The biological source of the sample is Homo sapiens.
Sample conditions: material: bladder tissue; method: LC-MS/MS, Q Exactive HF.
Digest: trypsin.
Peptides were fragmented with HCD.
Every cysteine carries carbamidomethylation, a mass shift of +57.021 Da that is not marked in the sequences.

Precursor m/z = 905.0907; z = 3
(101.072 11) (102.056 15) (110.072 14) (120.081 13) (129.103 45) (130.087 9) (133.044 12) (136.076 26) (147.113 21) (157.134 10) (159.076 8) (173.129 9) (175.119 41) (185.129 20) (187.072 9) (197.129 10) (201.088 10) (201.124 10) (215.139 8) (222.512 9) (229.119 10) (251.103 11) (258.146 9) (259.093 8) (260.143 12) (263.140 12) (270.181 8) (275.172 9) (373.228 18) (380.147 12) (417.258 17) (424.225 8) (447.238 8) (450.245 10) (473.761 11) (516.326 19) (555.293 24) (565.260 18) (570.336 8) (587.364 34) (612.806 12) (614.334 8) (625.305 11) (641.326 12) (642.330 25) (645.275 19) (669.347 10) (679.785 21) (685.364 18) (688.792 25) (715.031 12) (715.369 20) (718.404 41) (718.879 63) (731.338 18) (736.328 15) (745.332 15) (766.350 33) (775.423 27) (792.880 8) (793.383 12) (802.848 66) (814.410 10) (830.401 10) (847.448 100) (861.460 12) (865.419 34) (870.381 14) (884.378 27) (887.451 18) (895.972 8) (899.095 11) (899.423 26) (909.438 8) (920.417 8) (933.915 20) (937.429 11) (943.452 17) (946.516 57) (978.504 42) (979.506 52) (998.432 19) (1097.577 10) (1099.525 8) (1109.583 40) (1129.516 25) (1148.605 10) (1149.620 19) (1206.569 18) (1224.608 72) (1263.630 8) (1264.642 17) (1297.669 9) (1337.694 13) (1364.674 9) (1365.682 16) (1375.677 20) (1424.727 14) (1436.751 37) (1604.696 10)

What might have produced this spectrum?
#1 KLRGDDEEGECSIDYVEMAVNKR	99%

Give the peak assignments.
847.45 (y7+); 1224.61 (y10+); 802.85 (b14++); 946.52 (y8+); 718.40 (y6+); 175.12 (y1+); 1109.58 (y9+); 587.36 (y5+); 884.38 (b15++); 136.08 (imm Y); 899.42 (prec-NH3+++); 1129.52 (b10+); 688.79 (b12++); 555.29 (y9++); 679.79 (b12-H2O++); 933.92 (b16++); 645.28 (b11++); 998.43 (b17++); 516.33 (y4+); 685.36 (b6+); 565.26 (b10++); 943.45 (b8+); 417.26 (y3+); 745.33 (b13++); 736.33 (b13-H2O++); 102.06 (imm E); 1424.73 (y12+); 1337.69 (y11+); 133.04 (imm C(cam)); 612.81 (y10++); 263.14 (int. YV); 793.38 (y13++ M+1); 473.76 (y8++); 899.10 (prec-H2O+++); 201.12 (int. SI); 814.41 (b7+); 1604.70 (b14+); 229.12 (int. ID); 669.35 (y11++); 173.13 (int. SI-CO); 187.07 (int. EG); 259.09 (int. EE); 424.23 (y7++); 570.34 (b5+); 792.88 (y13++); 159.08 (int. EG-CO)

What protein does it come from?
Cytosolic 10-formyltetrahydrofolate dehydrogenase (ALDH1L1, O75891), residues 394 to 416.